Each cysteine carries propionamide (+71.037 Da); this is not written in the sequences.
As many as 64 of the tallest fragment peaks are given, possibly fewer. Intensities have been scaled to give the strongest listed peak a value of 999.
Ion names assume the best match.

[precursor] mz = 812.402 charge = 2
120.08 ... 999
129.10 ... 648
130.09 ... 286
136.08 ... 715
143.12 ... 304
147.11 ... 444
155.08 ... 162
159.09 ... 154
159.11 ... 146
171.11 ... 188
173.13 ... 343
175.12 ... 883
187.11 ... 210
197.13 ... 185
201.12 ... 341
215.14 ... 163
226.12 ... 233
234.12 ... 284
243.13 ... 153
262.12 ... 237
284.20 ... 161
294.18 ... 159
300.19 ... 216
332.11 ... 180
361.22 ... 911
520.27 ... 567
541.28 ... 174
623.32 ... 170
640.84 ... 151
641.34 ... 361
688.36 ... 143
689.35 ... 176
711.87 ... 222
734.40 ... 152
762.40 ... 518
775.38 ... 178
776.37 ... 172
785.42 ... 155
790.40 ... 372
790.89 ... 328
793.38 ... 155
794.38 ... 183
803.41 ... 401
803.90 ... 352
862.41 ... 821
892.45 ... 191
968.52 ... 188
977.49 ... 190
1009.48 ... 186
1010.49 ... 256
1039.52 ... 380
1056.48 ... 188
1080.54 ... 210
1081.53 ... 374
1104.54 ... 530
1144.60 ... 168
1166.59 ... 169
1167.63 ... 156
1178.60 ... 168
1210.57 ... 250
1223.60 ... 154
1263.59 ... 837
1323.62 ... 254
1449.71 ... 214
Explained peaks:
y(3): 361.22
y(1): 175.12
b(12): 1263.59
y(8): 862.41
b(5): 520.27
y(10): 1104.54
b(7): 762.40
precursor-NH3^2: 803.90
a(2): 143.12
b(14): 1449.71
b(2): 171.11
b(3): 284.20
Proposed peptides:
  AVLVDLEPGTMDSVR plus a sodium ion in place of a proton (+21.982 Da), site not determined [low, 40%]
Neutral mass: 1622.789 Da

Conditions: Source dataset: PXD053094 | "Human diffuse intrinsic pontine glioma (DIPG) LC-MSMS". The sample material stems from Homo sapiens. Sample conditions: material: anti-Flag immunoprecipitate from whole-cell lysate; extract: Flag affinity pull-down, SDS-PAGE gel bands. The sample was digested using trypsin. Acquisition: HCD on Q Exactive HF.